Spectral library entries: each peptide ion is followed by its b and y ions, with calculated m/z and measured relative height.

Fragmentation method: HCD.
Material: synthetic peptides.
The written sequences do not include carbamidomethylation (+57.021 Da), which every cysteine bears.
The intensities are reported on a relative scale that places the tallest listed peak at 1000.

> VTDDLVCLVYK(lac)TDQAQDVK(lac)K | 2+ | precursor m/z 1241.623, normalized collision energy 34
  147.113 | 80 "y1"
  201.123 | 299 "b2"
  316.150 | 175 "b3"
  347.229 | 1000 "y2"
  431.177 | 579 "b4"
  446.297 | 321 "y3"
  544.261 | 619 "b5"
  561.324 | 375 "y4"
  643.330 | 106 "b6"
  689.383 | 337 "y5"
  760.420 | 389 "y6"
  888.479 | 311 "y7"
  1003.505 | 255 "y8"
  1104.553 | 498 "y9"
  1304.669 | 454 "y10"
  1467.733 | 694 "y11"
  1566.801 | 307 "y12"
  1679.885 | 150 "y13"

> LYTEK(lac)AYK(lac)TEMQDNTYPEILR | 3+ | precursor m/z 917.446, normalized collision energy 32
  175.119 | 393 "y1"
  277.155 | 126 "b2"
  288.203 | 287 "y2"
  314.195 | 317 "y5²⁺"
  354.184 | 16 "b5²⁺"
  378.202 | 29 "b3"
  395.727 | 11 "y6²⁺"
  401.287 | 132 "y3"
  446.250 | 36 "y7²⁺"
  507.245 | 17 "b4"
  530.330 | 54 "y4"
  571.292 | 22 "b8²⁺"
  621.816 | 3 "b9²⁺"
  624.815 | 38 "y10²⁺"
  627.382 | 1000 "y5"
  686.338 | 4 "b10²⁺"
  690.335 | 153 "y11²⁺"
  707.361 | 115 "b5"
  751.858 | 15 "b11²⁺"
  778.398 | 122 "b6"
  790.446 | 385 "y6"
  805.380 | 11 "y13²⁺"
  891.493 | 230 "y7"
  905.438 | 11 "y14²⁺"
  930.422 | 11 "b14²⁺"
  941.461 | 87 "b7"
  1005.536 | 226 "y8"
  1120.563 | 274 "y9"
  1141.578 | 106 "b8"
  1248.622 | 222 "y10"
  1371.668 | 8 "b10"
  1379.662 | 76 "y11"
  1502.708 | 3 "b11"
  1508.705 | 56 "y12"
  1609.753 | 18 "y13"

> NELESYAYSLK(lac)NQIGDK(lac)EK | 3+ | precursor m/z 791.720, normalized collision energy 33
  147.113 | 238 "y1"
  244.093 | 630 "b2"
  276.155 | 86 "y2"
  324.664 | 53 "y5²⁺"
  357.177 | 305 "b3"
  476.271 | 290 "y3"
  486.219 | 79 "b4"
  591.298 | 93 "y4"
  648.320 | 1000 "y5"
  761.404 | 468 "y6"
  783.904 | 67 "y12²⁺"
  807.352 | 61 "b7"
  1003.505 | 477 "y8"
  1203.622 | 218 "y9"

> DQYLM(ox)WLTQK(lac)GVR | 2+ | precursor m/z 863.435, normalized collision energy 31
  175.119 | 287 "y1"
  244.093 | 1000 "b2"
  274.187 | 35 "y2"
  331.209 | 304 "y3"
  407.156 | 612 "b3"
  520.240 | 177 "b4"
  531.325 | 50 "y4"
  603.819 | 51 "y9²⁺"
  659.383 | 128 "y5"
  660.361 | 29 "y10²⁺"
  667.276 | 29 "b5"
  698.334 | 60 "b10²⁺"
  760.431 | 999 "y6"
  853.355 | 47 "b6"
  873.515 | 393 "y7"
  966.439 | 41 "b7"
  1059.595 | 522 "y8"
  1067.487 | 66 "b8"
  1206.630 | 113 "y9"
  1319.714 | 80 "y10"
  1482.777 | 9 "y11"

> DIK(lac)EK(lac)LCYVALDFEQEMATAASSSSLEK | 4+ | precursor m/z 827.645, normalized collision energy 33
  147.113 | 303 "y1"
  195.123 | 45 "y3²⁺"
  229.118 | 1000 "b2"
  276.155 | 95 "y2"
  429.234 | 270 "b3"
  476.271 | 74 "y4"
  558.277 | 123 "b4"
  563.304 | 145 "y5"
  650.336 | 176 "y6"
  666.324 | 59 "b15³⁺"
  737.368 | 603 "y7"
  758.393 | 286 "b5"
  808.405 | 607 "y8"
  871.477 | 227 "b6"
  879.442 | 383 "y9"
  980.490 | 429 "y10"
  1051.527 | 398 "y11"
  1182.567 | 149 "y12"
  1311.610 | 102 "y13"

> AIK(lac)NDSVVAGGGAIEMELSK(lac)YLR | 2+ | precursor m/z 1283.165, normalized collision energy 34
  175.119 | 1000 "y1"
  185.128 | 189 "b2"
  385.245 | 450 "b3"
  499.287 | 205 "b4"
  738.414 | 328 "y5"
  980.541 | 208 "y7"
  1111.582 | 369 "y8"
  1240.624 | 207 "y9"
  1353.708 | 302 "y10"

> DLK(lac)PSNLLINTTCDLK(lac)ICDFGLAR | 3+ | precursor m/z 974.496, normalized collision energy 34
  175.119 | 347 "y1"
  229.118 | 271 "b2"
  246.156 | 311 "y2"
  359.240 | 122 "y3"
  416.262 | 339 "y4"
  429.234 | 974 "b3"
  563.330 | 1000 "y5"
  641.356 | 46 "b11²⁺"
  678.357 | 454 "y6"
  727.362 | 74 "b6"
  1066.614 | 68 "b9"
  1855.868 | 93 "y15"

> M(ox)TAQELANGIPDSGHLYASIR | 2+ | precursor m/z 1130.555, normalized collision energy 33
  175.119 | 170 "y1"
  249.090 | 152 "b2"
  446.272 | 42 "y4"
  448.186 | 49 "b4"
  577.229 | 93 "b5"
  609.336 | 65 "y5"
  722.420 | 47 "y6"
  761.350 | 53 "b7"
  859.478 | 50 "y7"
  916.500 | 48 "y8"
  932.414 | 57 "b9"
  1003.532 | 245 "y9"
  1215.612 | 1000 "y11"
  1385.717 | 150 "y13"
  1499.760 | 179 "y14"
  1570.797 | 193 "y15"

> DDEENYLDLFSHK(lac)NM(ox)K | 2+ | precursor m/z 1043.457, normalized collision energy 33
  147.113 | 423 "y1"
  231.061 | 1000 "b2"
  294.148 | 220 "y2"
  360.104 | 947 "b3"
  408.191 | 318 "y3"
  489.146 | 633 "b4"
  546.779 | 55 "y8²⁺"
  603.189 | 364 "b5"
  608.307 | 305 "y4"
  745.366 | 427 "y5"
  766.253 | 821 "b6"
  799.388 | 138 "y12²⁺"
  832.398 | 631 "y6"
  879.337 | 69 "b7"
  979.467 | 584 "y7"
  1092.551 | 387 "y8"
  1207.578 | 577 "y9"
  1320.662 | 518 "y10"
  1483.725 | 138 "y11"
  1597.768 | 69 "y12"

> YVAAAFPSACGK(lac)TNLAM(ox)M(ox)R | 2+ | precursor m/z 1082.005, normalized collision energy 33
  175.119 | 254 "y1"
  263.139 | 762 "b2"
  322.154 | 103 "y2"
  334.176 | 1000 "b3"
  405.213 | 705 "b4"
  469.190 | 158 "y3"
  476.250 | 434 "b5"
  540.227 | 194 "y4"
  767.354 | 119 "y6"
  868.402 | 235 "y7"
  1125.539 | 234 "y9"

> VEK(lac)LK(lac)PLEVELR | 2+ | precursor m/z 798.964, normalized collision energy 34
  175.119 | 76 "y1"
  229.118 | 58 "b2"
  288.203 | 96 "y2"
  417.246 | 27 "y3"
  428.250 | 11 "y7²⁺"
  429.234 | 365 "b3"
  516.314 | 70 "y4"
  528.308 | 26 "y8²⁺"
  542.318 | 59 "b4"
  645.357 | 38 "y5"
  684.909 | 10 "y10²⁺"
  742.435 | 14 "b5"
  758.441 | 31 "y6"
  839.487 | 18 "b6"
  855.493 | 1000 "y7"
  1055.609 | 355 "y8"
  1168.694 | 246 "y9"
  1368.810 | 65 "y10"

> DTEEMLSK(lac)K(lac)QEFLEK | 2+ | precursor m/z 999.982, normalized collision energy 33
  147.113 | 577 "y1"
  217.082 | 346 "b2"
  276.155 | 435 "y2"
  346.124 | 167 "b3"
  389.239 | 391 "y3"
  475.167 | 1000 "b4"
  536.308 | 503 "y4"
  606.208 | 319 "b5"
  665.350 | 472 "y5"
  793.409 | 234 "y6"
  993.525 | 357 "y7"
  1280.673 | 980 "y9"
  1393.757 | 568 "y10"

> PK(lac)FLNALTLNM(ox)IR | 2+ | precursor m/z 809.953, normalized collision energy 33
  175.119 | 221 "y1"
  288.203 | 62 "y2"
  298.176 | 1000 "b2"
  445.245 | 560 "b3"
  549.281 | 65 "y4"
  558.329 | 168 "b4"
  662.365 | 94 "y5"
  672.372 | 61 "b5"
  743.409 | 83 "b6"
  763.413 | 210 "y6"
  856.493 | 27 "b7"
  876.497 | 210 "y7"
  947.534 | 200 "y8"
  957.540 | 36 "b8"
  1061.577 | 331 "y9"
  1174.661 | 221 "y10"
  1321.730 | 364 "y11"
  1521.846 | 47 "y12"